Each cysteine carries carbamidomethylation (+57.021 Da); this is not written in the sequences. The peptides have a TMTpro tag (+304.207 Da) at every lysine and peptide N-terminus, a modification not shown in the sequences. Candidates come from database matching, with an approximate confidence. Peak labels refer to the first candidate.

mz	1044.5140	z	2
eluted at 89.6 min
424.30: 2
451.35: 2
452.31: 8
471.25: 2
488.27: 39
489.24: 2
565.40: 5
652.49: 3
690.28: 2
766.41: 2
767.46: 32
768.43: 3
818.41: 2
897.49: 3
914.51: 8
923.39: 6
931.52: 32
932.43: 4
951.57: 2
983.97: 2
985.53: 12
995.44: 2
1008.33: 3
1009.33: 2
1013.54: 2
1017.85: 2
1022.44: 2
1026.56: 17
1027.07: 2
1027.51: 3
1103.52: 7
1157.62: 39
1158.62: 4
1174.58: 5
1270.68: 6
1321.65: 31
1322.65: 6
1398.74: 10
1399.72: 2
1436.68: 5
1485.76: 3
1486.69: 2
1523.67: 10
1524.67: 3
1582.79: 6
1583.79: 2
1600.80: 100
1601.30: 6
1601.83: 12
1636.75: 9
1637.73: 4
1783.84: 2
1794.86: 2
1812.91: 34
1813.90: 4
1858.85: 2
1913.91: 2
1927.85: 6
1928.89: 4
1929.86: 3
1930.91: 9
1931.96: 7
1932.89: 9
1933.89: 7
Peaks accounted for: 488.27 [y4]; 690.28 [y6]; 818.41 [y7]; 931.52 [y8]; 1103.52 [y10]; 1174.58 [y11]; 1321.65 [y12]; 1436.68 [y13]; 1523.67 [y14]; 1636.75 [y15]; 452.31 [b1]; 565.40 [b2]; 652.49 [b3]; 767.46 [b4]; 914.51 [b5]; 985.53 [b6]; 1157.62 [b8]; 1270.68 [b9]; 1398.74 [b10]; 1485.76 [b11]; 1600.80 [b12]; 1812.91 [b14]; 1913.91 [b15]; 471.25 [y4-NH3]; 897.49 [b5-NH3]; 1582.79 [b12-H2O]; 1794.86 [b14-H2O]; 424.30 [a1]; 489.24 [y4 M+1]; 768.43 [b4 M+1]; 932.43 [y8 M+1]; 1158.62 [b8 M+1]; 1322.65 [y12 M+1]; 1399.72 [b10 M+1]; 1486.69 [b11 M+1]; 1524.67 [y14 M+1]; 1637.73 [y15 M+1]; 1813.90 [b14 M+1]
Candidate peptides:
- FLSDFAGDLQSDPDTR	99%
Modified residues: only the fixed ones
Molecular formula: C85[13C]7H139N21[15N]2O32
Precursor mass error: +0.1 ppm
From protein: Putative membrane protein (KY5_3025c, A0A291Q993)
Protein positions: 325-340
Species: Streptomyces formicae
Order not fixed by the main ion series: G7-D8, P13-D14

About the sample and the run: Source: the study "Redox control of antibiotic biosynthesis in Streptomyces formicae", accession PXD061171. Derived from Streptomyces formicae. Digested with trypsin. The instrument was Orbitrap Eclipse, and the fragmentation method was CID. Fragments were measured at unit resolution, so match them within 0.5 m/z.